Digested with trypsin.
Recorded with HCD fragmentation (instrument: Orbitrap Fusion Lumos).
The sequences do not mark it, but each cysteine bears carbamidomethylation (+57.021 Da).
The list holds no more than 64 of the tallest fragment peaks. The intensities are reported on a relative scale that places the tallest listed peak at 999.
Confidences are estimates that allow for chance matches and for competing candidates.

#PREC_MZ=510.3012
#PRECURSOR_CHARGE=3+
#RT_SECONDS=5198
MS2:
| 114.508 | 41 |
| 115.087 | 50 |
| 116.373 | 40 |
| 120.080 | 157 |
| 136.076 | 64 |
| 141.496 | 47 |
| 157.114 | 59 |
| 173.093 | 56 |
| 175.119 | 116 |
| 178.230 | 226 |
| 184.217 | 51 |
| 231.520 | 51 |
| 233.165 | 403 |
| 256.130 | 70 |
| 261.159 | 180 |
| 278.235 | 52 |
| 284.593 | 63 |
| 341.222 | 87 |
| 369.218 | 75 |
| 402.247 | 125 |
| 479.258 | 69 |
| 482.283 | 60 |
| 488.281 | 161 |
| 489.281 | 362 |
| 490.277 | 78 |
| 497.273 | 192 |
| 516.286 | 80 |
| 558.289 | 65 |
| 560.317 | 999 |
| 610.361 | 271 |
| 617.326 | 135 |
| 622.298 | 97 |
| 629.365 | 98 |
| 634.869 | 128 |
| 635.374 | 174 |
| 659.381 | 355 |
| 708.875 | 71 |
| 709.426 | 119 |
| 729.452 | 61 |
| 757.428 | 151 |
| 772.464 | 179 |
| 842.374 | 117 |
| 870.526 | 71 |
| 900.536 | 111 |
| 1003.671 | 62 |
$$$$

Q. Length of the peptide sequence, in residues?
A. The peptide has 15 residues.

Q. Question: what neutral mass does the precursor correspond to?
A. Computed: 1527.882 Da. Method: (m/z − 1.00728) × 3.

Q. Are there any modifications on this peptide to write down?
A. Nope.

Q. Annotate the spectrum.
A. y1 +R at 175.119 | y4 +GAV at 402.247 | y5 +S at 489.281 | y6 +A at 560.317 | y7 +V at 659.381 | y8 +L at 772.464 | y9 +Q at 900.536 | y13 2+ at 634.869 | b2 +IF at 261.159 | b5 +PSA at 516.286 | b6 +L at 629.365 | b7 +Q at 757.428 | a2 at 233.165 | int. PSA at 256.130 | int. PSALQ at 497.273 | int. PSALQL at 610.361 | F immonium at 120.080 | y13 2+ isotope at 635.374

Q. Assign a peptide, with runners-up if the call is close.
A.
1. IFPSALQLVASGAVR, confident

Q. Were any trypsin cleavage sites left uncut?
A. Count: 0.

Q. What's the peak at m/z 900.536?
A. The signal at m/z 900.536 is annotated y9: the last 9 residues (QLVASGAVR), charge 1+.

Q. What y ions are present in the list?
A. y1, y4, y5, y6, y7, y8, y9 and y13.

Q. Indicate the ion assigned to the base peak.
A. The peak at m/z 560.317 comes from y6, that is, the last 6 residues (ASGAVR), charge 1+.